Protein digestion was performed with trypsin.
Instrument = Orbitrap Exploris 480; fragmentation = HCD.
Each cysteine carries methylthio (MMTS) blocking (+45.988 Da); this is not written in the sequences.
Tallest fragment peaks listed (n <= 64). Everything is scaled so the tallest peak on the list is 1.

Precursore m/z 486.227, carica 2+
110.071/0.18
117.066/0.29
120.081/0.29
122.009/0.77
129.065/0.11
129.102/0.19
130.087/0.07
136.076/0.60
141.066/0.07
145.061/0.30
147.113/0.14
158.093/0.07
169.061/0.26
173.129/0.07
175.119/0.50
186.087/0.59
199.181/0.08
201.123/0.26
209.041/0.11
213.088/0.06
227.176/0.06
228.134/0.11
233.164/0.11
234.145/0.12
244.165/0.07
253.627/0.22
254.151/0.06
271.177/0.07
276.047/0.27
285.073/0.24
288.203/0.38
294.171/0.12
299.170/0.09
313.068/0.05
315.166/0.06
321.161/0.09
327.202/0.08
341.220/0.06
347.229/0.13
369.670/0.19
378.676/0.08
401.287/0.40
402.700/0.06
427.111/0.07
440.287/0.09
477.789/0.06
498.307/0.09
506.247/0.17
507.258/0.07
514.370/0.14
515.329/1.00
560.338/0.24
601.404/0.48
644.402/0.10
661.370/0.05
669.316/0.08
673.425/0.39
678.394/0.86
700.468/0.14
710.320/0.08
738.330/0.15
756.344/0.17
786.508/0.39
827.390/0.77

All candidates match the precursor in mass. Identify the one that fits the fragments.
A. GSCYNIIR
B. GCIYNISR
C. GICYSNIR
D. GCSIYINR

A, namely GSCYNIIR. Matched fragment ions of the b and y series: 7 for A, 1 for B, 2 for C and 2 for D.

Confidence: 99%
Assignments: y(1) (175.119) | y(2) (288.203) | y(3) (401.287) | y(4) (515.329) | y(5) (678.394) | y(6) (827.390) | b(2) (145.061) | y(1)-NH3 (158.093) | y(2)-NH3 (271.177) | y(4)-NH3 (498.307) | y(5)-NH3 (661.370) | b(3)-H2O (276.047) | a(2) (117.066) | internal II-CO (199.181) | internal II (227.176) | internal NI (228.134) | internal CY-CO (285.073) | internal CY (313.068) | internal NII (341.220) | internal CYN (427.111) | imm Y (136.076)